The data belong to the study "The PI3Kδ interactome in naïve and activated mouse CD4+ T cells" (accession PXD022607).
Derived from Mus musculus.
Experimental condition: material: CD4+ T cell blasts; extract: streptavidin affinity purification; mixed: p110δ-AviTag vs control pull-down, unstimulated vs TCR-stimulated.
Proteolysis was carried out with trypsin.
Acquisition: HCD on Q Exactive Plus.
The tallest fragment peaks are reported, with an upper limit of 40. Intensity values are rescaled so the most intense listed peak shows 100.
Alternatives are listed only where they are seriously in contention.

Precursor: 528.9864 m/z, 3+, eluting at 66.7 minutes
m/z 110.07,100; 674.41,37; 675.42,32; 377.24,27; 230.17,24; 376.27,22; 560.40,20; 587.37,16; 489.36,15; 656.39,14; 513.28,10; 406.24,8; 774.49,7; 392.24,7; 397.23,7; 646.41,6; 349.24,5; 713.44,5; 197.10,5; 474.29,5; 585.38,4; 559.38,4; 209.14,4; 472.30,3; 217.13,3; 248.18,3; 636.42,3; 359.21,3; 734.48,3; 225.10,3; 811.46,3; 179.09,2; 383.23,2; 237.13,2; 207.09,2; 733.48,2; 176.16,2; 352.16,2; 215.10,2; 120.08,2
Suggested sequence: [TMT6plex]-FPLSHVDALK[TMT6plex] - 99%
Mods: a TMT 6/10/11-plex tag on the N-terminus and a TMT 6/10/11-plex tag on K10; Monoisotopic mass: 1583.9441 Da; Bonds covered: 9 of 9; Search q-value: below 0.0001; Protein: Ribosomal oxygenase 2 (Riox2, Q8CD15); Residues: 419-428; Neutral mass: 1583.937 Da; Residues the ladder does not order: none
Matched peaks:
| m/z | ion |
|---|---|
| 110.07 | Imm-H |
| 120.08 | Imm-F |
| 197.10 | int. SH-CO |
| 207.09 | int. SH-H2O |
| 209.14 | int. HV-CO |
| 215.10 | int. VD |
| 225.10 | int. SH |
| 230.17 | whole tag |
| 237.13 | int. HV |
| 349.24 | a1 |
| 352.16 | int. HVD |
| 376.27 | y1 |
| 377.24 | b1 |
| 397.23 | b5-H2O²⁺ |
| 406.24 | b5²⁺ |
| 474.29 | b2 |
| 489.36 | y2 |
| 513.28 | b7²⁺ |
| 559.38 | a3 |
| 560.40 | y3 |
| 587.37 | b3 |
| 646.41 | a4 |
| 656.39 | b4-H2O |
| 674.41 | b4 |
| 675.42 | y4 |
| 774.49 | y5 |
| 811.46 | b5 |